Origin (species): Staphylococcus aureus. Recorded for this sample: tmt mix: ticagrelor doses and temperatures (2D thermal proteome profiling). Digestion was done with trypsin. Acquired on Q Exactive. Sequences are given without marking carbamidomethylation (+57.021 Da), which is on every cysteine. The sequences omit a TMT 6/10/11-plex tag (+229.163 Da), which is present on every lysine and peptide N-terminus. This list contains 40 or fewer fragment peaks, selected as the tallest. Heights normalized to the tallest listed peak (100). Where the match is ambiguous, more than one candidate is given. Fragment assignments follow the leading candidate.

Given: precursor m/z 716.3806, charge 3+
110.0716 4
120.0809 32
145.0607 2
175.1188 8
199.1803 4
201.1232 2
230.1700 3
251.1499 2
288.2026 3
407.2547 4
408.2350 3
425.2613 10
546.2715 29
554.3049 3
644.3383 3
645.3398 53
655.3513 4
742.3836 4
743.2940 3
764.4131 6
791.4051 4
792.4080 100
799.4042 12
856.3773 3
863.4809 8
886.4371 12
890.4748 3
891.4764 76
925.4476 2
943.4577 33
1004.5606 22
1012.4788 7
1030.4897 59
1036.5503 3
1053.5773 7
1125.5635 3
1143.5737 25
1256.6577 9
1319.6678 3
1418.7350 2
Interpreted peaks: 175.1188 [y1 +R] | 288.2026 [y2 +L] | 425.2613 [y3 +H] | 554.3049 [y4 +E] | 655.3513 [y5 +T] | 742.3836 [y6 +S] | 799.4042 [y7 +G] | 886.4371 [y8 +S] | 943.4577 [y9 +G] | 1030.4897 [y10 +S] | 1143.5737 [y11 +I] | 1256.6577 [y12 +I] | 546.2715 [b3 +SND] | 645.3398 [b4 +V] | 792.4080 [b5 +F] | 891.4764 [b6 +V] | 1004.5606 [b7 +I] | 408.2350 [y3-NH3] | 925.4476 [y9-H2O] | 1012.4788 [y10-H2O] | 1125.5635 [y11-H2O] | 764.4131 [a5] | 863.4809 [a6] | 145.0607 [internal-SG] | 201.1232 [internal-IS] | 251.1499 [internal-HL] | 110.0716 [imm. H] | 120.0809 [imm. F] | 230.1700 [cleaved tag]
Shortlist:
1) SNDVFVIISGSGSTEHLR	0.99
Mods: only the fixed ones | Elemental formula: C90[13C]4H152N25[15N]O31 | Intensity explained: 93% | Backbone bonds with an ion: 15 of 17